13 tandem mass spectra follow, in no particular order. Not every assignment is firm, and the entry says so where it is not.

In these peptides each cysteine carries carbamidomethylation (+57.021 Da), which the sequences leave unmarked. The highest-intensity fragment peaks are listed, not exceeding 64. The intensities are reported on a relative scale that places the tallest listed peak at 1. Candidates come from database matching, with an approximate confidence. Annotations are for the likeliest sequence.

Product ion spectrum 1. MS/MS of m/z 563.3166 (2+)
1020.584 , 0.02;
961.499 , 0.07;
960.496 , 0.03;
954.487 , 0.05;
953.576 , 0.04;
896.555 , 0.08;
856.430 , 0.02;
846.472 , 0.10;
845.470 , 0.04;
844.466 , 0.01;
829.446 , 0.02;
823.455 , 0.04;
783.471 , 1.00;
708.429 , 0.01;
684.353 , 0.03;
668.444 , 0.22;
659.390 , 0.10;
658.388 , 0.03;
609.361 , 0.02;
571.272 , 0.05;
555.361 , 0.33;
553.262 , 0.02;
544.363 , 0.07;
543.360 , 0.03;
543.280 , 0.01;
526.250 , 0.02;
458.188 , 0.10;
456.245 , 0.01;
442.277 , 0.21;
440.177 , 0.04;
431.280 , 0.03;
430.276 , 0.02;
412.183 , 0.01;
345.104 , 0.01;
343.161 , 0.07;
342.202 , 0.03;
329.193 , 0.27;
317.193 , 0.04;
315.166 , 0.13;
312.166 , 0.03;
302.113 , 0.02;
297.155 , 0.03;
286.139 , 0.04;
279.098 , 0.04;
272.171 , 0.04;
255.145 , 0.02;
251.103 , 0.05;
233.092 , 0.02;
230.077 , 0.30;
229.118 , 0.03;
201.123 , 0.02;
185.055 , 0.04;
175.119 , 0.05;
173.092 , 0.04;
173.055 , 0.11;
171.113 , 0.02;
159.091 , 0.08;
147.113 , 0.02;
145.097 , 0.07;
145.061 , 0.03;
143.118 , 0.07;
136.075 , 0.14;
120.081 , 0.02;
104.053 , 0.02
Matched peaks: [(783.471, "y7"), (555.361, "y5"), (230.077, "b3"), (329.193, "y3"), (668.444, "y6"), (442.277, "y4"), (315.166, "a4"), (173.055, "b2"), (458.188, "b5"), (896.555, "y8"), (343.161, "b4"), (143.118, "internal GI-CO"), (571.272, "b6"), (175.119, "y1"), (440.177, "b5-H2O"), (272.171, "y2"), (953.576, "y9"), (286.139, "internal GID"), (229.118, "internal ID"), (342.202, "internal IDI"), (312.166, "y3-NH3"), (145.061, "a2"), (684.353, "b7"), (553.262, "b6-H2O"), (255.145, "y2-NH3"), (201.123, "internal ID-CO"), (171.113, "internal GI"), (543.280, "a6")]
First choice: DGGIDILLGPR
Confidence: high, 99%
Alternative assignments: none
Modified residues: none
Chemical formula: C49H84N14O16
Stretches of unproven order: D1-G2

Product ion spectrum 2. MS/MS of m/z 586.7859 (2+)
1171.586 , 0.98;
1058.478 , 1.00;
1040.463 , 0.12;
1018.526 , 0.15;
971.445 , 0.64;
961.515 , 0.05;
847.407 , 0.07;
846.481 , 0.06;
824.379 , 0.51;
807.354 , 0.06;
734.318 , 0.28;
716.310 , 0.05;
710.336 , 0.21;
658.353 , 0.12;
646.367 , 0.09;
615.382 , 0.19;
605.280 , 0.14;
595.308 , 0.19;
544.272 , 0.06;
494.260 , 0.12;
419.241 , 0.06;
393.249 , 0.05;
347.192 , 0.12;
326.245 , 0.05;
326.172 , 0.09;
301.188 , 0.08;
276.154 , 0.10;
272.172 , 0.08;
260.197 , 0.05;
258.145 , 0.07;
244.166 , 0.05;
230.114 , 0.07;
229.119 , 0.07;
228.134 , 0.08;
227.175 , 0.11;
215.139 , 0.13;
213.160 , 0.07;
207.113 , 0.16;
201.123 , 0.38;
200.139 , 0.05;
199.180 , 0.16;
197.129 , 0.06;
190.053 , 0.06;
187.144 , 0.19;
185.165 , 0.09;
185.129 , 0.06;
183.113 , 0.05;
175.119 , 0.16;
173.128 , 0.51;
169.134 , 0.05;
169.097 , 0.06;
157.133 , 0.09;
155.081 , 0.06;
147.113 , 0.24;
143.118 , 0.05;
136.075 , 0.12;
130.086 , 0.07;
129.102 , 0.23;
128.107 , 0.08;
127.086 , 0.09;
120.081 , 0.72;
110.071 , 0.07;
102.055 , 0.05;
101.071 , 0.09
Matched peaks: [(1058.478, "y9"), (120.081, "immonium F"), (971.445, "y8"), (173.128, "a2"), (824.379, "y7"), (201.123, "b2"), (147.113, "y1"), (129.102, "y1-H2O"), (710.336, "y6"), (595.308, "y5"), (1040.463, "y9-H2O"), (347.192, "y3"), (494.260, "y4"), (276.154, "y2"), (130.086, "y1-NH3"), (258.145, "y2-H2O"), (102.055, "immonium E"), (183.113, "b2-H2O")]
First choice: ISFNDTFAEK with an M+1 precursor
Confidence: fairly high, 90%
Alternative assignments: none
Modified residues: none
Chemical formula: C53H78N12O18
Stretches of unproven order: none

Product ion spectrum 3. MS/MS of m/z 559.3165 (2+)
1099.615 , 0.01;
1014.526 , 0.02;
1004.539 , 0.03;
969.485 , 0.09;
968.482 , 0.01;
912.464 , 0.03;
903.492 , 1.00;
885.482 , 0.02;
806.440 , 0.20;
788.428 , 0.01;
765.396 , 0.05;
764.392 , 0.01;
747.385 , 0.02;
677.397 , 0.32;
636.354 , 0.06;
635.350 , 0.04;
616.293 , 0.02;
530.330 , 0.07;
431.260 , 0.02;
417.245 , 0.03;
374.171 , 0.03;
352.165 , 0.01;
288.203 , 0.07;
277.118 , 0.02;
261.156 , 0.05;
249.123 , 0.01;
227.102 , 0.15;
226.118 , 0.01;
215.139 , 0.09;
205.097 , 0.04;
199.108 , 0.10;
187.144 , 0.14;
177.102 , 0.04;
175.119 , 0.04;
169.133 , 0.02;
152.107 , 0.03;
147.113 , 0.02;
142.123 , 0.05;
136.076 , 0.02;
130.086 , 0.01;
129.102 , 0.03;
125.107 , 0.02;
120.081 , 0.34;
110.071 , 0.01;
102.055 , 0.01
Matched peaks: [(903.492, "y7"), (120.081, "immonium F"), (677.397, "y5"), (806.440, "y6"), (227.102, "internal PE"), (187.144, "a2"), (199.108, "internal TP"), (215.139, "b2"), (530.330, "y4"), (288.203, "y2"), (175.119, "y1"), (417.245, "y3"), (374.171, "internal PEF"), (1004.539, "y8"), (885.482, "y7-H2O"), (277.118, "internal EF"), (616.293, "internal PEFLE"), (249.123, "internal EF-CO"), (788.428, "y6-H2O"), (102.055, "immonium E")]
First choice: LTPEFLELR
Confidence: high, 99%
Alternative assignments: none
Modified residues: none
Chemical formula: C52H84N12O15
Stretches of unproven order: none

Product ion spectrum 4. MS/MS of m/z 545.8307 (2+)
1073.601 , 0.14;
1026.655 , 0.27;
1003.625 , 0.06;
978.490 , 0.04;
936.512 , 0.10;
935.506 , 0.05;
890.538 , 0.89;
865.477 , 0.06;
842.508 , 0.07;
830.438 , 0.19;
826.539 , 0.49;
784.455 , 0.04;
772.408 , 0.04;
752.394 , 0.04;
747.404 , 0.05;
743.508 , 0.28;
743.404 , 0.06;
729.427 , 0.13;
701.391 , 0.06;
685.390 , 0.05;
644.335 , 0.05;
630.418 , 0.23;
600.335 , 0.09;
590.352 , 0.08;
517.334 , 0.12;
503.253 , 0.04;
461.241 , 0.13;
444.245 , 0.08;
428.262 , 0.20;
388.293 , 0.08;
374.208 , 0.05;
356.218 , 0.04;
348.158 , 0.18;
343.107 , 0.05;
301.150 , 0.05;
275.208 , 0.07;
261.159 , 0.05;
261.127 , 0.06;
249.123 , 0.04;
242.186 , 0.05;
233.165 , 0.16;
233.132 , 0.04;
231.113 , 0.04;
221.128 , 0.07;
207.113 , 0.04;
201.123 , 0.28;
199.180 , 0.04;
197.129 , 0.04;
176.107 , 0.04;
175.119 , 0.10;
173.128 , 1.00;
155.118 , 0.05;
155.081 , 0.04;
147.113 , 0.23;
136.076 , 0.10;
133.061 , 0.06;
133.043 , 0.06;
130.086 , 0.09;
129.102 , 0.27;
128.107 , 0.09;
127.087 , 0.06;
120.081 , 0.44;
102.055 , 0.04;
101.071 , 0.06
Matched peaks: [(173.128, "a2"), (890.538, "y7"), (826.539, "y7-CH4SO"), (743.508, "y6"), (201.123, "b2"), (129.102, "y1-H2O"), (630.418, "y5"), (147.113, "y1"), (348.158, "b3"), (461.241, "b4"), (517.334, "y4"), (130.086, "y1-NH3"), (388.293, "y3"), (275.208, "y2"), (261.127, "internal IM(ox)"), (1003.625, "y8"), (374.208, "internal IM(ox)L"), (242.186, "internal LK"), (233.132, "internal IM(ox)-CO"), (503.253, "internal M(ox)LLE"), (102.055, "immonium E"), (356.218, "internal LLE")]
First choice: SIM(ox)LLELKK
Confidence: low, 50%
Alternative assignments: SIM(ox)LIELKK (low, 50%)

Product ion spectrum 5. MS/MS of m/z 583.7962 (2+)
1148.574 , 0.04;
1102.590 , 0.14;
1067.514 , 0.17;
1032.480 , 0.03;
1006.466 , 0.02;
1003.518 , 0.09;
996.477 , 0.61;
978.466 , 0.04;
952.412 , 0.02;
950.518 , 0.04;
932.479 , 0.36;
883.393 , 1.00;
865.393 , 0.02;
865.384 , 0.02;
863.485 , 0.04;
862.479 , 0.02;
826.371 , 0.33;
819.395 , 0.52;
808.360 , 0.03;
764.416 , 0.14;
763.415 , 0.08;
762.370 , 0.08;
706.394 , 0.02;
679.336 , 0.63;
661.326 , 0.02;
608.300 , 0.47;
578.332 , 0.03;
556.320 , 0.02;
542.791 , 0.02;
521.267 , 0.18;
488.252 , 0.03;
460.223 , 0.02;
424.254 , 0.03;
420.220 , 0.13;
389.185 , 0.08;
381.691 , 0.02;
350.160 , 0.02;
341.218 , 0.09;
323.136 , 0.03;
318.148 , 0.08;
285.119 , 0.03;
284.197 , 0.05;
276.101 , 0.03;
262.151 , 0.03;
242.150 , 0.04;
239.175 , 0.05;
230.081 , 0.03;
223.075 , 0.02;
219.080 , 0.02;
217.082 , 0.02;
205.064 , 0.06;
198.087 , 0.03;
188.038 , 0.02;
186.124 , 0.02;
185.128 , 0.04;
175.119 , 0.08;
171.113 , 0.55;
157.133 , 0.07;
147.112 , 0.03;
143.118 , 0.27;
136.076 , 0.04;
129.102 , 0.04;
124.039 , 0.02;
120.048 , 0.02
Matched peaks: [(883.393, "y9"), (679.336, "y7"), (996.477, "y10"), (171.113, "b2"), (819.395, "y9-CH4SO"), (608.300, "y6"), (932.479, "y10-CH4SO"), (826.371, "y8"), (143.118, "a2"), (521.267, "y5"), (1067.514, "y11"), (420.220, "y4"), (341.218, "b4"), (1003.518, "y11-CH4SO"), (318.148, "internal LGM(ox)"), (389.185, "internal ALGM(ox)"), (175.119, "y1"), (762.370, "y8-CH4SO"), (157.133, "internal AL-CO"), (205.064, "internal GM(ox)"), (284.197, "b3"), (978.466, "y10-H2O"), (242.150, "internal ALG"), (185.128, "internal AL"), (424.254, "b5-CH4SO"), (262.151, "y2"), (808.360, "y8-H2O"), (488.252, "b5"), (276.101, "internal GM(ox)A"), (865.384, "y9-H2O"), (661.326, "y7-H2O"), (219.080, "internal M(ox)A")]
First choice: VALGM(ox)ASTGTSR
Confidence: high, 99%
Alternative assignments: none
Modified residues: oxidation on M5
Chemical formula: C46H83N15O18S
Stretches of unproven order: G9-T10

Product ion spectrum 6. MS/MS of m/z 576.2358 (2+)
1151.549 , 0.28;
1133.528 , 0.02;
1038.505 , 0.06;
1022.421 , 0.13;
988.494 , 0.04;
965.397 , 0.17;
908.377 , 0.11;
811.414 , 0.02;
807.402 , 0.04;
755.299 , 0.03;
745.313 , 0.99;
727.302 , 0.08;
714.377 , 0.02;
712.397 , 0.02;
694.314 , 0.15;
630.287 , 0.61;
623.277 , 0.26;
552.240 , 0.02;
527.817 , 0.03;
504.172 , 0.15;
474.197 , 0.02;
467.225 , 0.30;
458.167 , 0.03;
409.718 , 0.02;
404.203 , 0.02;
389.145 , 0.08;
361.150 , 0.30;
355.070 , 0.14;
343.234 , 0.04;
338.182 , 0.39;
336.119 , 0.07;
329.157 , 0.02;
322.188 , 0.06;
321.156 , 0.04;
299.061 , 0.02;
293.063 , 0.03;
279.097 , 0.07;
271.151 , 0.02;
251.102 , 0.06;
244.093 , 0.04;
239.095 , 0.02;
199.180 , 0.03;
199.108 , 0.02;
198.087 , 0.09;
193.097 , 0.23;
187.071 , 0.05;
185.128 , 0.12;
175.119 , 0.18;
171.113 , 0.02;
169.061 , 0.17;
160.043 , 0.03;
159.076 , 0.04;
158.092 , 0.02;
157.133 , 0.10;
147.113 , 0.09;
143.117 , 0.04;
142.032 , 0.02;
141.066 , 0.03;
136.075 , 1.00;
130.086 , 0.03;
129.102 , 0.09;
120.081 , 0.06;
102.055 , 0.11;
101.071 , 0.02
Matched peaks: [(136.075, "immonium Y"), (745.313, "y5"), (630.287, "y4"), (338.182, "y2"), (467.225, "y3"), (175.119, "y1"), (169.061, "b2-H2O"), (965.397, "y7"), (504.172, "b5-H2O"), (1022.421, "y8"), (908.377, "y6"), (102.055, "a1"), (389.145, "b4-H2O"), (727.302, "y5-H2O"), (336.119, "internal GYD"), (279.097, "internal YD"), (251.102, "internal YD-CO"), (187.071, "b2"), (244.093, "b3"), (159.076, "a2"), (321.156, "y2-NH3"), (158.092, "y1-NH3"), (474.197, "y7-H2O++")]
First choice: EGGYDYEYR
Confidence: high, 99%
Alternative assignments: none
Modified residues: none
Chemical formula: C51H66N12O19
Stretches of unproven order: none

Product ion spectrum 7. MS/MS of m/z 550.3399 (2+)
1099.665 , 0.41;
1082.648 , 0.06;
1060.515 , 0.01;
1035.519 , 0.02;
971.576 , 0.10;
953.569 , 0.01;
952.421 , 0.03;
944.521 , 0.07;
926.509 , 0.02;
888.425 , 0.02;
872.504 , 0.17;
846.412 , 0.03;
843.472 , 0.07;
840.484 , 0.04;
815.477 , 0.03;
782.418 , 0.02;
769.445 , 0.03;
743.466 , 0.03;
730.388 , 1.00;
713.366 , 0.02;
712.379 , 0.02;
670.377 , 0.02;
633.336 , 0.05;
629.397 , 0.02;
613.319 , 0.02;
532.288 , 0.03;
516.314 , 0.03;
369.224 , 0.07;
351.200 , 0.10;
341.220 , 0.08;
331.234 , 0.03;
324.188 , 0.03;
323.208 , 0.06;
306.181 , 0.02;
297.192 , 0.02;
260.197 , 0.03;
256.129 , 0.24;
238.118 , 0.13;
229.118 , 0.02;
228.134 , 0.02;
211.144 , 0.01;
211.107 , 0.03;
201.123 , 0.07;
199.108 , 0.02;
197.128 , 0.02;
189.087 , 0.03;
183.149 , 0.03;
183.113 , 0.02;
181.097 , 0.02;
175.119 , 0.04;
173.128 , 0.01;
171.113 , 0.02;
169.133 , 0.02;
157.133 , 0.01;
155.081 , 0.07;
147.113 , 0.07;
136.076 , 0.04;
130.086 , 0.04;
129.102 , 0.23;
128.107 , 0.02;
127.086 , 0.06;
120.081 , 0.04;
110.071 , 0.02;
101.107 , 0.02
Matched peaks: [(1099.665, "p"), (129.102, "y1-H2O"), (872.504, "y8"), (971.576, "y9"), (147.113, "y1"), (840.484, "b8"), (130.086, "y1-NH3"), (331.234, "y3"), (743.466, "y7"), (260.197, "y2"), (769.445, "b7"), (670.377, "b6"), (101.107, "a1"), (953.569, "b9"), (211.144, "b2-NH3")]
First choice: KVEAELVALK
Confidence: fairly high, 90%
Alternative assignments: none
Modified residues: none
Chemical formula: C50H90N12O15
Stretches of unproven order: A4-L6

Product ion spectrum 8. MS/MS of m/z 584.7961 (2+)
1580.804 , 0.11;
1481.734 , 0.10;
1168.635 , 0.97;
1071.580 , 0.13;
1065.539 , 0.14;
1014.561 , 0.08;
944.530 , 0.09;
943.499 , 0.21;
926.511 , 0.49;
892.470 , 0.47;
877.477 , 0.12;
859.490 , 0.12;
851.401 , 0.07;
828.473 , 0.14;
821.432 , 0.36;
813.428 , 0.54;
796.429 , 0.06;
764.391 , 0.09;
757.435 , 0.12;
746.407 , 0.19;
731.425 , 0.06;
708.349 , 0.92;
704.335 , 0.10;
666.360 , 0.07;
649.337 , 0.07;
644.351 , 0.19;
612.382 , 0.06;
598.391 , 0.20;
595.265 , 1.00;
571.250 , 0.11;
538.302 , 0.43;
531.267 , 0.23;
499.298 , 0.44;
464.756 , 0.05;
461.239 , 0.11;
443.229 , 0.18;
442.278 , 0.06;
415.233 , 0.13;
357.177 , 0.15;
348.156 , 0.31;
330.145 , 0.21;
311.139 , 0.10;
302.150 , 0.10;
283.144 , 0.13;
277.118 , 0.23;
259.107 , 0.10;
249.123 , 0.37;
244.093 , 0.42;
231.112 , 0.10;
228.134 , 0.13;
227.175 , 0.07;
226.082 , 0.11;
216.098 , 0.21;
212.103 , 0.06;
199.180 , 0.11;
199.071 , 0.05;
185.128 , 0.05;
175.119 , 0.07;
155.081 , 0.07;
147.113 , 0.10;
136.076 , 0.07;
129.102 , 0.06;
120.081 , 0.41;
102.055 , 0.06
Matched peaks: [(595.265, "y4"), (708.349, "y5"), (892.470, "y7"), (120.081, "immonium F"), (249.123, "a2"), (821.432, "y6"), (348.156, "b3"), (531.267, "y4-CH4SO"), (277.118, "b2"), (330.145, "b3-H2O"), (644.351, "y5-CH4SO"), (443.229, "b4-H2O"), (828.473, "y7-CH4SO"), (757.435, "y6-CH4SO"), (461.239, "b4"), (259.107, "b2-H2O"), (175.119, "y1"), (102.055, "a1")]
First choice: EFALISM(ox)WR
Confidence: high, 99%
Alternative assignments: none
Modified residues: oxidation on M7
Chemical formula: C54H81N13O14S
Stretches of unproven order: E1-F2, S6-W8

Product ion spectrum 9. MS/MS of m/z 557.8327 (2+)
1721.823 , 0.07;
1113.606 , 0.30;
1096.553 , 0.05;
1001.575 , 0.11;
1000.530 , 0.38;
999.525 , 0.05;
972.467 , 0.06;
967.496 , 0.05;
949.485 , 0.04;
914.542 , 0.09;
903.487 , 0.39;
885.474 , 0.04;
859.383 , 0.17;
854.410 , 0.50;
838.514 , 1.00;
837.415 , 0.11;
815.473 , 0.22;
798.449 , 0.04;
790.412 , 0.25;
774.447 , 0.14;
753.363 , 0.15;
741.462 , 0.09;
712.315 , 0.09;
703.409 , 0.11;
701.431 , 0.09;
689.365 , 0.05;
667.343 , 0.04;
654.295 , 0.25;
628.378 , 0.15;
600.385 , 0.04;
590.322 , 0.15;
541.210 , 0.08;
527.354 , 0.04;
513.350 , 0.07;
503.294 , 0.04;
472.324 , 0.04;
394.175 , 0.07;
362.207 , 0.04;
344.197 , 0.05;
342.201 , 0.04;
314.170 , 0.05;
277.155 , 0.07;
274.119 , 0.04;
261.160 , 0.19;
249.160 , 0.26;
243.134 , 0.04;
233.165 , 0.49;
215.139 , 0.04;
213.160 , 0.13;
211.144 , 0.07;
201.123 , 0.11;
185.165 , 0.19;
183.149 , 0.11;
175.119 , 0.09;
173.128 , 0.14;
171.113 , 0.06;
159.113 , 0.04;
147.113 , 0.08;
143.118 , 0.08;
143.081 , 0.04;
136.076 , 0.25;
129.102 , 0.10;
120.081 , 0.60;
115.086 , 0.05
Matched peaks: [(815.473, "y7"), (173.128, "a2"), (1001.575, "y9"), (201.123, "b2"), (914.542, "y8"), (175.119, "y1"), (701.431, "y6"), (600.385, "y5"), (798.449, "y7-NH3"), (472.324, "y4")]
First choice: LSVNTQLLAR
Confidence: fairly high, 90%
Alternative assignments: none
Modified residues: none
Chemical formula: C48H87N15O15
Stretches of unproven order: L7-A9

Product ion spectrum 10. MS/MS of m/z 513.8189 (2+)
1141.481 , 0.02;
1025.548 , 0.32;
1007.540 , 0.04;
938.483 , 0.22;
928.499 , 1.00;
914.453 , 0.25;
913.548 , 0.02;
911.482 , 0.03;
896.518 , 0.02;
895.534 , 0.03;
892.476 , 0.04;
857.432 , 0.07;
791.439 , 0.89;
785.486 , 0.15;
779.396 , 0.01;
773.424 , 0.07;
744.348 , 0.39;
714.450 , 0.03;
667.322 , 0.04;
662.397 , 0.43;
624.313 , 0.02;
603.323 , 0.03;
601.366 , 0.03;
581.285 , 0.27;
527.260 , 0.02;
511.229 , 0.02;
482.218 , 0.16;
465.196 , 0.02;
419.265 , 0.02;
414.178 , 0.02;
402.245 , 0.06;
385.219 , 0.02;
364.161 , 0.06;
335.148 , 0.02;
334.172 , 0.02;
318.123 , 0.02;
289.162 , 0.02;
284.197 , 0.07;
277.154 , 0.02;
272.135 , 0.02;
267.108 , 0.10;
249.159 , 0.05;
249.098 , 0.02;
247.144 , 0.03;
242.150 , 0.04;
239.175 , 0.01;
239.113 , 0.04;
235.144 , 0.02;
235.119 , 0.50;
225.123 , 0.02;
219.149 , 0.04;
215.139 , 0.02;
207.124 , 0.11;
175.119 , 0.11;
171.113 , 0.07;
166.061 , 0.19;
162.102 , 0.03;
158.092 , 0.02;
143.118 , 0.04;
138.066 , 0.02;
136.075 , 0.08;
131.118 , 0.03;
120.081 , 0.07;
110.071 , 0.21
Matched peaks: [(785.486, "y7"), (175.119, "y1"), (242.150, "b2"), (895.534, "y8-H2O"), (601.366, "y5"), (714.450, "y6"), (896.518, "y8-NH3"), (158.092, "y1-NH3"), (913.548, "y8"), (225.123, "b2-NH3")]
First choice: IQALELLAR
Confidence: fairly high, 90%
Alternative assignments: none
Modified residues: none
Chemical formula: C46H83N13O13
Stretches of unproven order: E5-A8

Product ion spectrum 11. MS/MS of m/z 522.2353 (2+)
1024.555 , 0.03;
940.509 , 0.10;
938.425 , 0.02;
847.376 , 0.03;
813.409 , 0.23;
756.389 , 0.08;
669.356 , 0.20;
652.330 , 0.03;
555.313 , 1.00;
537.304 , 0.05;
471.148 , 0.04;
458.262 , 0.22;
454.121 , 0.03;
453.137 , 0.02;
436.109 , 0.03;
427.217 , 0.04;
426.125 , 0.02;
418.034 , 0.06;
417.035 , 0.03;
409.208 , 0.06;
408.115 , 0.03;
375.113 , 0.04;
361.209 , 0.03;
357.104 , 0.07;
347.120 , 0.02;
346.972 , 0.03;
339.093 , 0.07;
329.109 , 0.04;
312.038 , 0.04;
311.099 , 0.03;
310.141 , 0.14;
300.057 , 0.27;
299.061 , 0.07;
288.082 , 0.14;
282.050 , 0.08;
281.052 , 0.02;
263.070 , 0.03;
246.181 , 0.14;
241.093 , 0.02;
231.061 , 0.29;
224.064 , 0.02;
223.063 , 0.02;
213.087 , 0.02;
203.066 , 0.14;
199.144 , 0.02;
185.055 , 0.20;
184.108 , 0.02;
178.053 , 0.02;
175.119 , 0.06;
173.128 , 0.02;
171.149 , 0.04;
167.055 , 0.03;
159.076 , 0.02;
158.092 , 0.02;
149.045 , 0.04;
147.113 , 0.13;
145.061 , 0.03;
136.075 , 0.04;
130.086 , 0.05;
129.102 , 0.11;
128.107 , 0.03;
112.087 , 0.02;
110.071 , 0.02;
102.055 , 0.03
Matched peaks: [(555.313, "y5"), (231.061, "b2"), (813.409, "y8"), (458.262, "y4"), (669.356, "y6"), (288.082, "b3"), (310.141, "internal PPD"), (246.181, "y2"), (203.066, "a2"), (147.113, "y1"), (129.102, "y1-H2O"), (756.389, "y7"), (357.104, "b4-H2O"), (409.208, "internal PPDV"), (537.304, "y5-H2O"), (130.086, "y1-NH3"), (375.113, "b4"), (471.148, "b5-H2O"), (652.330, "y6-NH3"), (145.061, "internal GS"), (361.209, "y3"), (347.120, "a4"), (213.087, "internal PD")]
First choice: DDGSNPPDVK
Confidence: high, 99%
Alternative assignments: none
Modified residues: none
Chemical formula: C42H66N12O19
Stretches of unproven order: none

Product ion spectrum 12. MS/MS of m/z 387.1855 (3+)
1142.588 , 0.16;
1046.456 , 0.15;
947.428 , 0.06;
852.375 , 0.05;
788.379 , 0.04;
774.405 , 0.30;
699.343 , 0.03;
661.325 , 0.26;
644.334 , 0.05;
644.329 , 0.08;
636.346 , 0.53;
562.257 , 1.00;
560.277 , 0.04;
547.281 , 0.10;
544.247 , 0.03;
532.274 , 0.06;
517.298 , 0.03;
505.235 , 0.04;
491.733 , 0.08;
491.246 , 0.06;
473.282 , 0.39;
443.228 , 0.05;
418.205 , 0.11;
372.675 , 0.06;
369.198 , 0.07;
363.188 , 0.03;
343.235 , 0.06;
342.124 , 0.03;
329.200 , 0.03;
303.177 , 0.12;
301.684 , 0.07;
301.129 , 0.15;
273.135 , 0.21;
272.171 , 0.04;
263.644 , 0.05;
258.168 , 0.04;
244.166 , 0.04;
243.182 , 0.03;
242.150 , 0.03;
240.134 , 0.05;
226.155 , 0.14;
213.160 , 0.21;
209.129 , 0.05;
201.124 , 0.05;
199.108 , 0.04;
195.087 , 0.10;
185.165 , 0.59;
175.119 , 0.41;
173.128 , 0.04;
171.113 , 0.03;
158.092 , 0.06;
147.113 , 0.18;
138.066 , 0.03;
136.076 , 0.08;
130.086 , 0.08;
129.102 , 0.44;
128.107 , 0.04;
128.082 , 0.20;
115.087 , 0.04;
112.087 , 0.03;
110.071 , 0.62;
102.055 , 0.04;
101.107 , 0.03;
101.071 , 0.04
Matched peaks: [(110.071, "immonium H"), (129.102, "y1-H2O"), (147.113, "y1"), (1046.456, "y9"), (130.086, "y1-NH3"), (491.246, "y4"), (852.375, "y7"), (101.071, "immonium Q"), (102.055, "immonium E"), (788.379, "y7-CH4SO"), (171.113, "b2"), (101.107, "immonium K"), (363.188, "y3")]
First choice: IGHM(ox)VDQSEK
Confidence: low, 45%
Alternative assignments: LGHM(ox)VDQSEK (low, 45%)

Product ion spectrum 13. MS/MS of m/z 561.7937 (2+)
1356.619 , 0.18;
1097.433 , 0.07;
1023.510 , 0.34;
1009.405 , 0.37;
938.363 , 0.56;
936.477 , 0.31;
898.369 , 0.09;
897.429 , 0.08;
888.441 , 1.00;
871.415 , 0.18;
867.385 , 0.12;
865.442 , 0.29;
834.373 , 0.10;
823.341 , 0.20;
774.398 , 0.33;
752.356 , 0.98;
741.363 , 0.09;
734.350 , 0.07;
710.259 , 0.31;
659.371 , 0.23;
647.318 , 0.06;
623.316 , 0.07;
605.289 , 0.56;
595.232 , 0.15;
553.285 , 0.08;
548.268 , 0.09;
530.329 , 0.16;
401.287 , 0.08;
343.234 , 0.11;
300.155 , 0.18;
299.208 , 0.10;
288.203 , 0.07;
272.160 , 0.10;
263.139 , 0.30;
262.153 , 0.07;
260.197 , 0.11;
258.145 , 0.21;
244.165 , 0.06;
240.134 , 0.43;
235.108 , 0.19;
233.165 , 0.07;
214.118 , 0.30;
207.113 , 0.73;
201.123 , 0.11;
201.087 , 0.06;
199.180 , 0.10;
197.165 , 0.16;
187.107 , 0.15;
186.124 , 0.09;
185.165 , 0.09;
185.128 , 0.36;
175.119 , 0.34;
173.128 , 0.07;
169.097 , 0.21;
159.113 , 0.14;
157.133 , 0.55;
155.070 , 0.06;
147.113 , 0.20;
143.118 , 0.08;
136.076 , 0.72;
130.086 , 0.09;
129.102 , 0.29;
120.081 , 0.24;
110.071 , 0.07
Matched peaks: [(752.356, "y7"), (605.289, "y6"), (240.134, "b3-H2O"), (1023.510, "y10"), (936.477, "y9"), (865.442, "y8"), (129.102, "y1-H2O"), (120.081, "immonium F"), (258.145, "b3"), (169.097, "b2-H2O"), (147.113, "y1"), (187.107, "b2"), (159.113, "a2"), (272.160, "internal SAL"), (130.086, "y1-NH3"), (548.268, "y5"), (734.350, "y7-H2O")]
First choice: VSALFGGTQDK
Confidence: high, 99%
Alternative assignments: none
Modified residues: none
Chemical formula: C49H79N13O17
Stretches of unproven order: G7-D10

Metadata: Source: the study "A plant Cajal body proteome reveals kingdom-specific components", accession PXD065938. The sample was taken from Nicotiana benthamiana. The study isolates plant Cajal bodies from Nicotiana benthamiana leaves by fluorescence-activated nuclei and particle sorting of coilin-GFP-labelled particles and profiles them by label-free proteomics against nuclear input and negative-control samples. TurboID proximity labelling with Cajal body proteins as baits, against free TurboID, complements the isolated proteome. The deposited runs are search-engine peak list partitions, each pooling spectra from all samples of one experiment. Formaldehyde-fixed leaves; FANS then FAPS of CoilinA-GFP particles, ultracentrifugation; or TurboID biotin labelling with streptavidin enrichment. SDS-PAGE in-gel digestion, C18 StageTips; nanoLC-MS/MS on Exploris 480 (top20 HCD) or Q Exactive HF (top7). Digest: trypsin. Multiply charged fragments may be listed at their singly charged m/z, since the data were charge-deconvoluted.